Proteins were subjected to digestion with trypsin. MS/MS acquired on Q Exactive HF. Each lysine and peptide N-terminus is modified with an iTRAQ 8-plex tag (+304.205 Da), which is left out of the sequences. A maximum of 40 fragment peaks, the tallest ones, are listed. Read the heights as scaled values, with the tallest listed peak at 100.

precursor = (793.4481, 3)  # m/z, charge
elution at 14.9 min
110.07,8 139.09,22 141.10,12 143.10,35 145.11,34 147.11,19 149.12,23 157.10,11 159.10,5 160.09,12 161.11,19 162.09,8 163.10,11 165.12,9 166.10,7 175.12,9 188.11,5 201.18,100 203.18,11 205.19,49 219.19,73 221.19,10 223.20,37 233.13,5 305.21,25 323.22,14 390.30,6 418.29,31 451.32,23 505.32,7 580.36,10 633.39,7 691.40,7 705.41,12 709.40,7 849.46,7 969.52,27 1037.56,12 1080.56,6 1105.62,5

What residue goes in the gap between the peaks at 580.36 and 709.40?
Spacing 129.04 -> glutamate (E), residue mass 129.04.

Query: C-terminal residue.
Lysine [K].

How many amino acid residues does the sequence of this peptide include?
12 residues in total.

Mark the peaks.
451.32  y1
580.36  y2
709.40  y3
969.52  y5
418.29  b1
505.32  b2
633.39  b3
849.46  b5
705.41  b7++
390.30  a1
305.21  whole tag

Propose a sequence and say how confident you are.
LSQSEKQPYEEK
Confidence in the match: 99%

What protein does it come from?
HMG box domain-containing protein (A0A3Q1I3G9), residues 122 to 133.

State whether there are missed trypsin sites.
1 (after K6).

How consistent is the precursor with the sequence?
The theoretical value, m/z 793.4492, yields a relative error of -1.4 ppm.

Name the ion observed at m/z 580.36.
m/z: 580.36 | Ion: y2 | Description: the last 2 residues (EK), charge 1+